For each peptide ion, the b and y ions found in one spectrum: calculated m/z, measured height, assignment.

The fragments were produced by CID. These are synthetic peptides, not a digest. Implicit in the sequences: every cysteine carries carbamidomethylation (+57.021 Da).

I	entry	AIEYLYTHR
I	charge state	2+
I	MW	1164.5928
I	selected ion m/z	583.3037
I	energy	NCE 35
Mass	relative abundance	label
175.119	5	y1
185.128	22	b2
312.178	10	y2
314.171	22	b3
345.190	4	y5^2
413.226	54	y3
426.722	30	y6^2
477.234	38	b4
491.243	89	y7^2
496.248	27	b8^2
547.785	28	y8^2
576.289	100	y4
590.318	5	b5
689.373	79	y5
753.382	9	b6
852.436	85	y6
854.429	5	b7
981.479	80	y7
991.488	9	b8

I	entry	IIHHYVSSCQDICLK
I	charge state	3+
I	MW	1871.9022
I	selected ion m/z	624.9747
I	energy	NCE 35
Mass	relative abundance	label
227.175	5	b2
251.150	2	b4^2
260.197	7	y2
332.682	7	b5^2
364.234	5	b3
382.216	21	b6^2
388.702	5	y6^2
420.228	24	y3
425.732	24	b7^2
468.717	36	y7^2
501.293	10	b4
512.234	21	y8^2
533.312	31	y4
549.263	21	b9^2
555.750	33	y9^2
613.293	100	b10^2
648.339	40	y5
664.357	12	b5
670.806	31	b11^2
686.815	5	y11^2
727.348	29	b12^2
755.345	12	y12^2
763.425	36	b6
776.397	40	y6
807.364	17	b13^2
823.874	60	y13^2
850.457	17	b7
863.906	29	b14^2
880.416	10	y14^2
936.428	14	y7
937.489	7	b8
1023.460	10	y8
1110.492	19	y9

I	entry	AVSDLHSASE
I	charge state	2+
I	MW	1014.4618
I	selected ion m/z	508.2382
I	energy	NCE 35
Mass	relative abundance	label
148.060	1	y1
171.113	14	b2
235.092	13	y2
258.145	3	b3
355.677	2	b7^2
373.172	3	b4
379.669	2	y7^2
391.196	2	b8^2
393.162	5	y4
423.185	21	y8^2
434.712	7	b9^2
472.720	9	y9^2
486.256	17	b5
530.221	4	y5
623.315	7	b6
643.305	7	y6
710.347	4	b7
758.332	8	y7
781.384	30	b8
845.364	100	y8
868.416	23	b9

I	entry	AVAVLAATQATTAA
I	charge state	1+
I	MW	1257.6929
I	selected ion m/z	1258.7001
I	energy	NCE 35
Mass	relative abundance	label
697.424	2	b8
825.483	6	b9
896.520	20	b10
997.568	16	b11
1098.615	16	b12
1169.652	100	b13

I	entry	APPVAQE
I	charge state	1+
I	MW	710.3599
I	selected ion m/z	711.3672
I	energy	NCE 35
Mass	relative abundance	label
266.150	7	b3
276.119	2	y2
347.156	10	y3
365.218	39	b4
436.255	77	b5
543.277	53	y5
564.314	100	b6
640.330	96	y6

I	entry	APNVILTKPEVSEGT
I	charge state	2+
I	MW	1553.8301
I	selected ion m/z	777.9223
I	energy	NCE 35
Mass	relative abundance	label
169.097	5	b2
177.087	1	y2
283.140	2	b3
306.130	1	y3
382.208	16	b4
393.162	7	y4
467.790	8	b9^2
474.238	1	y9^2
492.230	14	y5
495.293	28	b5
530.780	2	y10^2
532.311	7	b10^2
581.845	29	b11^2
587.322	17	y11^2
608.377	31	b6
621.273	12	y6
625.361	3	b12^2
636.856	7	y12^2
689.882	25	b13^2
709.424	32	b7
718.325	100	y7
742.404	11	y14^2
837.519	31	b8
846.420	32	y8
934.572	9	b9
947.468	42	y9
1060.552	48	y10
1063.615	5	b10
1162.683	30	b11
1173.636	31	y11
1249.715	7	b12
1272.705	3	y12
1378.758	3	b13
1386.747	2	y13

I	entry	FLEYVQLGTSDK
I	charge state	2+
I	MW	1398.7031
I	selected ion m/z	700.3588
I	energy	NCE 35
Mass	relative abundance	label
261.160	29	b2
262.140	8	y2
349.172	13	y3
374.695	4	y7^2
390.202	28	b3
424.230	2	y8^2
450.219	29	y4
505.761	3	y9^2
507.241	67	y5
553.266	28	b4
570.283	16	y10^2
620.325	100	y6
626.825	5	y11^2
652.334	47	b5
748.384	87	y7
780.393	42	b6
847.452	65	y8
893.477	39	b7
950.498	19	b8
1010.515	77	y9
1051.546	13	b9
1138.578	3	b10
1139.558	94	y10
1252.642	2	y11
1253.605	8	b11

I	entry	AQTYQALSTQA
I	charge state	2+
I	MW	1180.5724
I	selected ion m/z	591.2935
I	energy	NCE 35
Mass	relative abundance	label
200.103	5	b2
218.114	6	y2
301.151	2	b3
319.161	8	y3
406.193	65	y4
464.214	8	b4
519.277	24	y5
663.310	23	b6
718.373	8	y7
776.394	100	b7
863.426	16	b8
881.436	3	y8
964.473	12	b9
982.484	2	y9

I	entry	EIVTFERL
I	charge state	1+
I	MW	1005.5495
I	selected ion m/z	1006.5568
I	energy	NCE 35
Mass	relative abundance	label
288.203	7	y2
342.202	2	b3
417.246	4	y3
443.250	4	b4
564.314	5	y4
590.318	3	b5
665.362	7	y5
719.361	4	b6
764.430	18	y6
875.462	100	b7
877.514	81	y7

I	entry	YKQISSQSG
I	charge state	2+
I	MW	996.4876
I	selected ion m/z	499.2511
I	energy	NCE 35
Mass	relative abundance	label
163.071	10	y2
291.130	12	y3
292.166	21	b2
378.162	24	y4
417.719	9	y8^2
420.224	7	b3
461.735	17	b8^2
465.194	88	y5
533.308	100	b4
578.278	10	y6
620.340	30	b5
706.337	23	y7
707.372	17	b6
834.432	3	y8
835.431	19	b7

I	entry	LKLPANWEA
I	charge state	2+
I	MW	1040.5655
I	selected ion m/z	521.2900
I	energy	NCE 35
Mass	relative abundance	label
219.098	3	y2
226.665	6	b4^2
242.186	33	b2
355.270	19	b3
405.177	11	y3
412.245	5	b7^2
452.323	7	b4
464.748	19	y8^2
476.766	100	b8^2
590.257	5	y5
637.403	11	b6
687.310	43	y6
800.394	47	y7
823.482	7	b7
928.489	8	y8
952.525	5	b8

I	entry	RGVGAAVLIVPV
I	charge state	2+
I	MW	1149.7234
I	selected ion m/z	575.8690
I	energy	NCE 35
Mass	relative abundance	label
215.139	42	y2
314.207	9	y3
362.727	3	b8^2
512.294	3	b6
517.329	13	b11^2
540.376	6	y5
611.362	3	b7
724.446	4	b8
837.531	22	b9
838.540	7	y9
936.599	100	b10
937.608	48	y10

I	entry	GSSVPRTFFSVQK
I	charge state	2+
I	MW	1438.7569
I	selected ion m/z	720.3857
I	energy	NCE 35
Mass	relative abundance	label
275.171	14	y2
331.161	3	b4
343.185	1	b7^2
374.240	8	y3
378.208	2	y6^2
416.719	3	b8^2
428.214	3	b5
461.272	18	y4
490.253	3	b9^2
506.782	6	y8^2
533.769	4	b10^2
555.309	32	y9^2
583.304	6	b11^2
584.315	9	b6
604.843	11	y10^2
608.340	15	y5
647.333	9	b12^2
648.359	16	y11^2
685.363	12	b7
691.875	7	y12^2
755.409	4	y6
832.431	14	b8
856.456	6	y7
979.500	36	b9
1012.557	3	y8
1066.532	30	b10
1109.610	46	y9
1165.600	100	b11
1293.659	53	b12
1295.711	21	y11

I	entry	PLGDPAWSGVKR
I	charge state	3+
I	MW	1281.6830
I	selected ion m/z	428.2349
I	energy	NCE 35
Mass	relative abundance	label
175.119	3	y1
211.144	13	b2
230.156	3	y4^2
268.166	1	b3
273.672	9	y5^2
303.214	3	y2
366.711	18	y6^2
383.193	35	b4
402.282	5	y3
450.756	100	y8^2
459.304	14	y4
480.245	4	b5
508.270	4	y9^2
536.780	88	y10^2
546.336	28	y5
551.282	25	b6
593.322	34	y11^2
732.415	9	y6
737.362	2	b7